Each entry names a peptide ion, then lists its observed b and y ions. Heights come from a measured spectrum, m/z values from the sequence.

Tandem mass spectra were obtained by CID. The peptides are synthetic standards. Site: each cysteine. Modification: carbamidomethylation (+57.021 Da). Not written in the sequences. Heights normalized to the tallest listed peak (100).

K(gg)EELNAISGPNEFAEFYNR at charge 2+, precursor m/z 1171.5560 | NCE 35
  372.188/2 b2
  452.225/7 y3
  501.230/3 b3
  599.294/16 y4
  614.314/6 b4
  728.336/16 y5
  799.373/24 y6
  912.479/35 b7
  946.442/15 y7
  999.511/20 b8
  1056.532/10 b9
  1075.484/5 y8
  1153.585/11 b10
  1189.527/1 y9
  1267.628/3 b11
  1286.580/19 y10
  1343.601/52 y11
  1396.670/7 b12
  1430.634/100 y12
  1543.718/34 y13
  1614.755/21 y14
  1728.798/13 y15
  1743.818/10 b15
  1841.882/5 y16
  1890.887/5 b16
  1970.924/5 y17

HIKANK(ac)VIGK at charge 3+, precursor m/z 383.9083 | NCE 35
  126.079/25 b2^2+
  147.113/34 y1
  204.134/37 y2
  225.645/4 b4^2+
  251.150/34 b2
  282.666/3 b5^2+
  293.700/5 y5^2+
  317.218/51 y3
  350.721/8 y6^2+
  367.719/29 b6^2+
  379.245/2 b3
  416.287/51 y4
  417.253/78 b7^2+
  450.282/44 b4
  473.795/43 b8^2+
  502.306/49 b9^2+
  506.829/100 y9^2+
  564.325/20 b5
  586.392/13 y5
  700.435/5 y6
  734.431/4 b6
  771.472/17 y7
  833.499/8 b7

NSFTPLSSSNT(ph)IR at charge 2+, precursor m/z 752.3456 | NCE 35
  288.203/7 y2
  349.151/17 b3
  379.166/1 y6^2+
  422.682/1 y7^2+
  450.198/33 b4
  469.217/4 y3
  479.224/2 y8^2+
  527.750/12 y9^2+
  547.251/4 b5
  578.274/9 y10^2+
  583.260/4 y4
  651.808/16 y11^2+
  660.335/9 b6
  670.292/15 y5
  695.324/10 y12^2+
  757.324/3 y6
  834.399/3 b8
  844.356/14 y7
  921.431/3 b9
  957.440/10 y8
  1035.474/3 b10
  1054.493/100 y9
  1155.541/21 y10
  1329.572/3 b12